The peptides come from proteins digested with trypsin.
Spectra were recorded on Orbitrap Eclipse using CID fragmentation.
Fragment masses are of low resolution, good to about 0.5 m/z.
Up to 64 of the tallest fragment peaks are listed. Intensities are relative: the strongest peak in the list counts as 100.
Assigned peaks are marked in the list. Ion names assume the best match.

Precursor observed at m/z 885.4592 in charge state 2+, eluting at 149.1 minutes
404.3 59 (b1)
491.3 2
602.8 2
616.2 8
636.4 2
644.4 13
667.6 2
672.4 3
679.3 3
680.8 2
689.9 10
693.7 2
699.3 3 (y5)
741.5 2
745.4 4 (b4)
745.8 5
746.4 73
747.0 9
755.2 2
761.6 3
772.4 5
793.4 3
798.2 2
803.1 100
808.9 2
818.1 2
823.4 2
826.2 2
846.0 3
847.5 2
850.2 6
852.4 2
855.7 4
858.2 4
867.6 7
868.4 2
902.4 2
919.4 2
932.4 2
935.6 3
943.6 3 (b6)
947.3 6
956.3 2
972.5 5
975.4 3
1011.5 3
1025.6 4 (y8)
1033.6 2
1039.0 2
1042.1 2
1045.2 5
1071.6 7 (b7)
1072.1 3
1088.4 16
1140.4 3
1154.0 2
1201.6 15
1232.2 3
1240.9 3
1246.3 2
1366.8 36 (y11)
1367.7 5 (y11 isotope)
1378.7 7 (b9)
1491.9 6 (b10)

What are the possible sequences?
(+304.21)-VPEDPTQC(+57.02)FLLF
Estimated confidence: 0.99

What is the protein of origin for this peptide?
NADH-cytochrome b5 reductase 1 (Cyb5r1, Q9DB73), residues 201 to 212.

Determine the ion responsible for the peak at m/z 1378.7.
m/z 1378.7: b9, the first 9 residues (VPEDPTQCF), charge 1+.